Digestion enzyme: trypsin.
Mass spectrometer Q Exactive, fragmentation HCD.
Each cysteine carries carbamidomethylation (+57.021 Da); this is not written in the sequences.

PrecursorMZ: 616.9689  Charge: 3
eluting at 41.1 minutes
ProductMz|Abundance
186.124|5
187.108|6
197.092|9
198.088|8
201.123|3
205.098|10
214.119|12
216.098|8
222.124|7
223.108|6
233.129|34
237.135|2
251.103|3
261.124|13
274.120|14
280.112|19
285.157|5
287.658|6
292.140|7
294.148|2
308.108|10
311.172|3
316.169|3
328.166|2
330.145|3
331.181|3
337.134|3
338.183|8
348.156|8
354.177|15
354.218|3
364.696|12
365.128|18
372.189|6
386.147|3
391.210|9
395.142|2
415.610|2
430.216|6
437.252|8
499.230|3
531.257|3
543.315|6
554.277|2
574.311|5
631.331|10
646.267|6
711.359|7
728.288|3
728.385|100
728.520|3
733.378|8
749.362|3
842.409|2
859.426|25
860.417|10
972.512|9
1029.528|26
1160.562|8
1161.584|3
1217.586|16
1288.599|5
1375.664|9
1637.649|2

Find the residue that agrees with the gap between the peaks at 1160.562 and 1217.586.
The interval measures 57.024 and matches glycine (G), residue mass 57.021.

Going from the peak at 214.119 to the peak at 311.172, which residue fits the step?
The two peaks differ by 97.053; this matches proline (P), residue mass 97.053.

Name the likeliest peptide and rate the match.
VNPYSAGMGLMPGHVYR
Estimated probability: 0.99
Close rivals: none

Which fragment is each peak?
728.39: y6 | 233.13: int. PY-CO | 1029.53: y9 | 859.43: y7 | 1217.59: y11 | 261.12: int. PY | 214.12: b2 | 364.70: y6²⁺ | 631.33: y5 | 391.21: int. PGHV | 1375.66: y13 | 197.09: b2-NH3 | 972.51: y8 | 348.16: int. PYS | 1160.56: y10 | 437.25: y3 | 198.09: int. SAG-H2O | 338.18: y2 | 216.10: int. SAG | 292.14: int. PGH | 711.36: y6-NH3 | 287.66: y4²⁺ | 223.11: int. YS-CO | 430.22: y7²⁺ | 574.31: y4 | 186.12: a2 | 316.17: y5²⁺ | 330.15: int. PYS-H2O | 311.17: b3 | 251.10: int. YS | 554.28: int. PGHVY | 237.14: int. HV | 294.15: b3-NH3

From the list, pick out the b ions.
b2 and b3.

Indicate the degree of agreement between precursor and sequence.
theoretical_mz=616.9676; error=+2.0 ppm.

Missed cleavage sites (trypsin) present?
The peptide contains none.

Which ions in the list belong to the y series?
y2, y3, y4, y5, y6, y7, y8, y9, y10, y11 and y13.